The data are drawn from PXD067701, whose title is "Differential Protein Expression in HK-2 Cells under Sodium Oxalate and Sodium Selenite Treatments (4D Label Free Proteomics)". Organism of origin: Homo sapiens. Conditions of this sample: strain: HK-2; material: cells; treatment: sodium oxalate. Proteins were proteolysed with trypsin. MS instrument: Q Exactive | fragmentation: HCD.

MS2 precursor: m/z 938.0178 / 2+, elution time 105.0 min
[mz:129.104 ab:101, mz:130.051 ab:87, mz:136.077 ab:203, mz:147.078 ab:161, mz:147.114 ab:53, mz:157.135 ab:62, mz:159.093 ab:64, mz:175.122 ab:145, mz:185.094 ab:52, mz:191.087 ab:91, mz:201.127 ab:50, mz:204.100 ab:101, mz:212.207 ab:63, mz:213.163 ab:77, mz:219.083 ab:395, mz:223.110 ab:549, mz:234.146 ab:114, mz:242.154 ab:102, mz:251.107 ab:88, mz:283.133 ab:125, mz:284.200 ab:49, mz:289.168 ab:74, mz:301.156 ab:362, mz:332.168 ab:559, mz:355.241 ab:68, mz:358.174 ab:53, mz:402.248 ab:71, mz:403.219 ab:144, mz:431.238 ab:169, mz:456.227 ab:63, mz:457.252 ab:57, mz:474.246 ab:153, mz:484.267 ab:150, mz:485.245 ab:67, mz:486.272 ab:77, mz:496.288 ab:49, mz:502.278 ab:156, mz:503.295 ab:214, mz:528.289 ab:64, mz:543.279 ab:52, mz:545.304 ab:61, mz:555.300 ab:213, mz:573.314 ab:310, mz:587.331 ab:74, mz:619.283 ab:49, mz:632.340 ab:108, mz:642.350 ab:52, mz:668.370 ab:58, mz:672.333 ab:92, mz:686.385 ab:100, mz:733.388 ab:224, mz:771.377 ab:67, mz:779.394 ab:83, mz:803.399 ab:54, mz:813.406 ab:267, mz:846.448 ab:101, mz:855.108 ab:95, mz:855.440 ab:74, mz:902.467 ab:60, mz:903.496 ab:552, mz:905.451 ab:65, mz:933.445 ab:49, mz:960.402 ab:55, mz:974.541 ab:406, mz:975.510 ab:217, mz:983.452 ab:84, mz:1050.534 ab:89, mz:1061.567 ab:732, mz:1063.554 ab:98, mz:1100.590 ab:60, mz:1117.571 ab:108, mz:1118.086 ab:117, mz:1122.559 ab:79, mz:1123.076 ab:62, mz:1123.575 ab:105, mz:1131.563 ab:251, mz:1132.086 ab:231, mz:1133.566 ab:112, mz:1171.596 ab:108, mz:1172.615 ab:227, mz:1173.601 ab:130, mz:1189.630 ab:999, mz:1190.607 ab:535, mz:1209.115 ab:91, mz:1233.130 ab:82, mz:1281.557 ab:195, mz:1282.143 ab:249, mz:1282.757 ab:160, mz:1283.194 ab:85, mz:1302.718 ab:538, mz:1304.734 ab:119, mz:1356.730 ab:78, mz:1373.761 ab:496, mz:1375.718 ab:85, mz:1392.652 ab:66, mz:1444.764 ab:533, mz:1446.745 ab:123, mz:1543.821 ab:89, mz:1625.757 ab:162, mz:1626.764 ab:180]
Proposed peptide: SMLVAAIQSAGLTETLNR (almost certain, 99%)
Modified residues: none
Chemical formula: C79H139N23O27S
Mass error: +14.9 ppm
Bonds covered: 15 of 17
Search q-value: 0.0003
Protein: Transforming growth factor-beta-induced protein ig-h3 (TGFBI, Q15582)
Organism: Homo sapiens
Observed mass: 1874.021 Da
Order not fixed by the main ion series: S1-M2, G11-L12
Assigned peaks: y1+ at 175.12, a2+ at 191.09, internal LV at 213.16, b2+ at 219.08, internal IQ at 242.15, internal LVA at 284.20, y2+ at 289.17, b3+ at 332.17, internal LVAA at 355.24, y3+ at 402.25, b4+ at 431.24, b5-H2O+ at 484.27, y4-NH3+ at 486.27, b5+ at 502.28, y4+ at 503.30, b6-H2O+ at 555.30, b6+ at 573.31, y5+ at 632.34, b7-H2O+ at 668.37, b7+ at 686.39, y6+ at 733.39, y8+ at 903.50, y9+ at 974.54, y10+ at 1061.57, y11-H2O+ at 1171.60, y11-NH3+ at 1172.62, y11+ at 1189.63, y12+ at 1302.72, y13-NH3+ at 1356.73, y13+ at 1373.76, y14+ at 1444.76, y15+ at 1543.82